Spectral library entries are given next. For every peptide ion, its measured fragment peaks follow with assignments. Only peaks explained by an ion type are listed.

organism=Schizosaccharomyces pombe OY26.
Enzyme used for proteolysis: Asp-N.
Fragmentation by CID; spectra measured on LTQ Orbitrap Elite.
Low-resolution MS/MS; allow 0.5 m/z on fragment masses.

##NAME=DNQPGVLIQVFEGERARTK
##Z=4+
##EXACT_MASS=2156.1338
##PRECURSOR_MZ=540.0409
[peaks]
230.0  2 (b2)
358.2  2 (b3)
435.2  10 (y11-H2O 3+)
441.0  3 (y11 3+)
473.8  2 (y8 2+)
478.8  11 (y12 3+)
483.4  4 (b9 2+)
547.5  15 (y9 2+)
594.2  3 (b6-NH3)
597.2  40 (y10 2+)
601.0  100 (y16 3+)
611.3  5 (b6)
690.4  2 (b13-H2O 2+)
707.3  3 (b7-NH3)
717.7  12 (y12 2+)
724.3  7 (b7)
725.3  3 (b7 iso1)
774.3  5 (y13 2+)
Confidence: 99%

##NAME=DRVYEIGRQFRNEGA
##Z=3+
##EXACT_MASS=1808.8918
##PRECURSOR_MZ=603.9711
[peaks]
534.4  3 (b4)
546.1  10 (y5)
555.5  17 (b13 3+)
565.8  100 (y14 3+)
574.7  34 (y10 2+ or b14 3+)
663.2  14 (b5)
664.3  5 (b5 iso1)
770.2  17 (y13 2+)
Confidence: 99%

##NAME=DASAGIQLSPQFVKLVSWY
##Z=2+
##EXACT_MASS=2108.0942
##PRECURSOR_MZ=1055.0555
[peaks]
368.2  15 (y2)
455.2  21 (y3)
738.4  13 (b8-H2O)
756.4  21 (b8)
795.4  52 (y6)
796.4  25 (y6 iso1)
825.4  29 (b9-H2O)
827.9  15 (b16 2+)
843.3  29 (b9)
844.5  14 (b9 iso1)
894.3  16 (y7)
964.9  78 (b18 2+)
1215.5  9 (b12)
1266.6  84 (y10)
1267.6  64 (y10 iso1)
1297.6  10 (b13-NH3)
1314.6  40 (b13)
1315.6  24 (b13 iso1)
1353.6  44 (y11)
1354.7  42 (y11 iso1)
1466.7  14 (y12)
1555.7  20 (b15)
1556.9  19 (b15 iso1)
1594.8  17 (y13)
1595.8  17 (y13 iso1)
1654.9  100 (b16)
1655.8  80 (b16 iso1)
1741.9  31 (b17)
1742.9  23 (b17 iso1)
Confidence: 99%